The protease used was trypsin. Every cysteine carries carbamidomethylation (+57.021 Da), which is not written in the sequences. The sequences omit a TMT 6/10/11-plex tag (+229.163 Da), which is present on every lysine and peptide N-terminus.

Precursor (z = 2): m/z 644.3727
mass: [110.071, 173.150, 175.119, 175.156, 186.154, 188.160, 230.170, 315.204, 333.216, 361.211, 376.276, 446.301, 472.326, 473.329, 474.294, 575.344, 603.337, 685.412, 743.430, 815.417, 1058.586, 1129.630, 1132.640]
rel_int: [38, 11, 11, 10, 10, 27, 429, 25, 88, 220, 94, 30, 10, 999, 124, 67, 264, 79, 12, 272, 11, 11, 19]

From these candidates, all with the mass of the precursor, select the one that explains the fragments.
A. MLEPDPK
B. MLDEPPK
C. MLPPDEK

Candidate A. Ion types: b and y; matched: 7 for A, 5 for B and 3 for C.

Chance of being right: 0.98
Identified fragments:
m/z 230.17: cleaved tag
m/z 333.22: a1
m/z 361.21: b1
m/z 376.28: y1
m/z 446.30: a2
m/z 473.33: y2
m/z 474.29: b2
m/z 575.34: a3
m/z 603.34: b3
m/z 685.41: y4
m/z 815.42: b5